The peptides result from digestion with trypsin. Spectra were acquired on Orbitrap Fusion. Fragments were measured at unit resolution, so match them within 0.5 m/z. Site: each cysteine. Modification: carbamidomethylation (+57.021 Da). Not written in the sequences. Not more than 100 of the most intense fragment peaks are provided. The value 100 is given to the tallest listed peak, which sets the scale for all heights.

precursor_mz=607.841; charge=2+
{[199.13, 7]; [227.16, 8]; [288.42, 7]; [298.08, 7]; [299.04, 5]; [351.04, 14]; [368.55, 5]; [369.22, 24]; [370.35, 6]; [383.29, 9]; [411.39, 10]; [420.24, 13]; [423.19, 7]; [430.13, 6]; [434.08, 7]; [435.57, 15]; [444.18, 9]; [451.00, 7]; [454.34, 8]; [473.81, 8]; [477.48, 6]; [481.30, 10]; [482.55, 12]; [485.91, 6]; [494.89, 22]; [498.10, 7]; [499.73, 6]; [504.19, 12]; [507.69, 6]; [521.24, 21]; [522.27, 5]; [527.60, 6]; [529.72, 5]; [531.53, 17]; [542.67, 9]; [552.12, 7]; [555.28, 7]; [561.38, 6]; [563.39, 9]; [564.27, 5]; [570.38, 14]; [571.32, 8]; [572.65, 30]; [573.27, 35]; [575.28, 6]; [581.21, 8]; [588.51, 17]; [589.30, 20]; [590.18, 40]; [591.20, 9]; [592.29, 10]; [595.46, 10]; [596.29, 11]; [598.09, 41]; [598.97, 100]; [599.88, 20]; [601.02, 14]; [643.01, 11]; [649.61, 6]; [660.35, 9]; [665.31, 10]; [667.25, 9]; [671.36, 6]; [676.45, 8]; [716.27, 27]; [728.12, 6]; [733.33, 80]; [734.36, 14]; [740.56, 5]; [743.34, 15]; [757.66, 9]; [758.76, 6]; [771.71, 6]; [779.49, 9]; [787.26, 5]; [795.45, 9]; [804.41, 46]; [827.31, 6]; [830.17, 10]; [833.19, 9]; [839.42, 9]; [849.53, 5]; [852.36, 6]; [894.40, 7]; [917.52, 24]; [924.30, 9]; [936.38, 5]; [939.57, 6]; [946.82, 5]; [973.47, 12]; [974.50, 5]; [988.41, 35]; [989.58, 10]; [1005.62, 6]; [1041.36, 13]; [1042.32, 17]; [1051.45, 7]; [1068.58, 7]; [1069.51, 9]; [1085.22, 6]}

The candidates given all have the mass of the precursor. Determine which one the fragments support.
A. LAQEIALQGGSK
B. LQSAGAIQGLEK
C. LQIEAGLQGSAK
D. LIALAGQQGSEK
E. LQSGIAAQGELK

D (LIALAGQQGSEK). b and y ion matches: 5 for A, 5 for B, 4 for C, 16 for D and 6 for E.

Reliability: confident, 99%
Peak assignments: {"a2": 199.13, "b2": 227.16, "b3": 298.08, "a4": 383.29, "b4": 411.39, "y4": 420.24, "a5": 454.34, "b5": 482.55, "y10²⁺": 494.89, "b6-H2O": 521.24, "b6-H2O iso1": 522.27, "prec-H2O²⁺": 598.97, "b7": 667.25, "y6": 676.45, "y7": 733.33, "y7 iso1": 734.36, "b8": 795.45, "y8": 804.41, "b9": 852.36, "y9": 917.52, "b10": 939.57, "y10": 988.41, "y10 iso1": 989.58, "b11-NH3": 1051.45, "b11": 1068.58}